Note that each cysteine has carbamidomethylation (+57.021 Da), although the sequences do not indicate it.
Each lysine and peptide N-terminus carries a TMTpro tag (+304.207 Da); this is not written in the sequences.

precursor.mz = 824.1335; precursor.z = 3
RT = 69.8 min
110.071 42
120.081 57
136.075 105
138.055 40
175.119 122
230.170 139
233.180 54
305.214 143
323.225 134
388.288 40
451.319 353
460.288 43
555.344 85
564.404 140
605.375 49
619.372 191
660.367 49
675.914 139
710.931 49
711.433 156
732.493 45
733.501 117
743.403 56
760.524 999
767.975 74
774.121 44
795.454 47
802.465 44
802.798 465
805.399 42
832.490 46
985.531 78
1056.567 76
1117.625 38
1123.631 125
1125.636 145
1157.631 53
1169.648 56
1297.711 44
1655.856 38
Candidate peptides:
  KTQE[+14.0157]QLALEM[+15.9949]AELTAR 85%
Theoretical neutral mass: 2469.3758 Da | From protein: Moesin (MSN, P26038) | Location: 412-427 | Taxon: Homo sapiens | Observed mass: 2469.379 Da | Stretches of unproven order: K1-E4, A11-E12, L13-A15
Peaks accounted for:
mz,ion
175.119,y1
460.288,y4
660.367,y6
555.344,b4 2+
619.372,b5 2+
675.914,b6 2+
711.433,b7 2+
767.975,b8 2+
832.490,b9 2+
743.403,y7-CH4SO
985.531,y9-CH4SO
1056.567,y10-CH4SO
1169.648,y11-CH4SO
1297.711,y12-CH4SO
802.798,precursor-CH4SO 3+
305.214,whole tag

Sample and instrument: Sample organism: Homo sapiens. Proteolytic enzyme: trypsin. MS/MS on Orbitrap Exploris 480, fragmentation by HCD.